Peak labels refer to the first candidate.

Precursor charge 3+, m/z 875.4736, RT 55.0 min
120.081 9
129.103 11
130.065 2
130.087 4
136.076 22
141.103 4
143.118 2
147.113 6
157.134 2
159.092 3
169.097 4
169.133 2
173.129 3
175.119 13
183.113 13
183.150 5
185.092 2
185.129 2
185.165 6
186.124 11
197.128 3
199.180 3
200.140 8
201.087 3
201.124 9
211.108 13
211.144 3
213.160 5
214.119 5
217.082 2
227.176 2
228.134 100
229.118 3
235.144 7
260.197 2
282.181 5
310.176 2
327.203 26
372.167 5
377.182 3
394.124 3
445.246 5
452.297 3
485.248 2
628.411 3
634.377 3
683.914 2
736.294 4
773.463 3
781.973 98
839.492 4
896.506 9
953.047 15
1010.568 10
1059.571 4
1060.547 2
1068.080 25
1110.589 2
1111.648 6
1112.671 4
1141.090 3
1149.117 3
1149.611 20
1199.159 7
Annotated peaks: 175.119 (y1), 628.411 (y5), 1111.648 (y10), 634.377 (y11^2), 683.914 (y12^2), 781.973 (y14^2), 839.492 (y15^2), 896.506 (y16^2), 953.047 (y17^2), 1010.568 (y18^2), 1068.080 (y19^2), 1149.611 (y20^2), 1199.159 (y21^2), 228.134 (b2), 327.203 (b3), 773.463 (y14-17^2), 1059.571 (y19-17^2), 1141.090 (y20-17^2), 211.108 (b2-17), 310.176 (b3-17), 200.140 (a2), 169.133 (internal PV-28), 183.150 (internal PL-28), 186.124 (internal NV-28), 197.128 (internal PV), 199.180 (internal LL-28), 201.124 (internal DL-28), 211.144 (internal PL), 214.119 (internal NV), 217.082 (internal SE), 227.176 (internal LL), 229.118 (internal DL), 377.182 (internal NVY), 394.124 (internal YN[Deamidated]D), 452.297 (internal PVVR), 136.076 (imm Y)
Likeliest peptide: INVYN[Deamidated]DLNDPVVRPLGSENLLLR
How sure: 99%
Theoretical neutral mass: 2623.3970 Da
Precursor mass error: +0.8 ppm
Cleavages seen: 13 of 22
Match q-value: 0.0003
Residues the ladder does not order: I1-N2, P10-V11, P14-E18, N19-L22

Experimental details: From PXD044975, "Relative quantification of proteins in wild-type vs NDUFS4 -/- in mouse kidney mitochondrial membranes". Sampled organism(s): Mus musculus. The sample: material: kidney mitochondrial membranes; genotype: wild type; health: healthy; time: age 4-5 weeks. The sample was digested using trypsin. Instrument = Q Exactive HF; fragmentation = HCD.